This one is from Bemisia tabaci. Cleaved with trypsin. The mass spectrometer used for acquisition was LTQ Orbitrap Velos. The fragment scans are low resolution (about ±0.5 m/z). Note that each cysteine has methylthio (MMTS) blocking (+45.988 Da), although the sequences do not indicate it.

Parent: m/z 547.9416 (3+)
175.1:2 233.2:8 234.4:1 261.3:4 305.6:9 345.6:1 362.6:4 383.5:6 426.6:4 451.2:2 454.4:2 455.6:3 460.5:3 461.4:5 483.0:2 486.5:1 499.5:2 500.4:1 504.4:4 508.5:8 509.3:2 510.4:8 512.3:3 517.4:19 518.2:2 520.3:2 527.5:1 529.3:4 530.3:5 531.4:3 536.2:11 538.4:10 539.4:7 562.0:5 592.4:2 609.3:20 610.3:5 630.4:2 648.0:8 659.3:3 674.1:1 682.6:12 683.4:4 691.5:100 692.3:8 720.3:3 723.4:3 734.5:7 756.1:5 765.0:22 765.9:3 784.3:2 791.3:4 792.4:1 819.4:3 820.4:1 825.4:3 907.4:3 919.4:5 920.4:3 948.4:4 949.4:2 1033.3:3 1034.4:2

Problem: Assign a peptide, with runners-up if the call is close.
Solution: {"IFSGDRDKNPEAHR": "very strong"}

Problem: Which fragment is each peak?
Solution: y12²⁺ = 691.5; y13²⁺ = 765.0; y5 = 609.3; b9²⁺ = 517.4; y12-H2O²⁺ = 682.6; y5²⁺ = 305.6; y13³⁺ = 510.4; a2 = 233.2; y11²⁺ = 648.0; b13²⁺ = 734.5; y3 = 383.5; y5 isotope = 610.3; y9²⁺ = 562.0; b8 = 919.4; b2 = 261.3; b7 = 791.3; b8 isotope = 920.4; y4 = 512.3; b8²⁺ = 460.5; y6 = 723.4; b5 = 520.3; b7 isotope = 792.4

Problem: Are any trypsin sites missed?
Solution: 2, namely after R6 and K8.

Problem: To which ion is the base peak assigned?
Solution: The identity of the m/z 691.5 peak is y12²⁺: the last 12 residues (SGDRDKNPEAHR), charge 2+.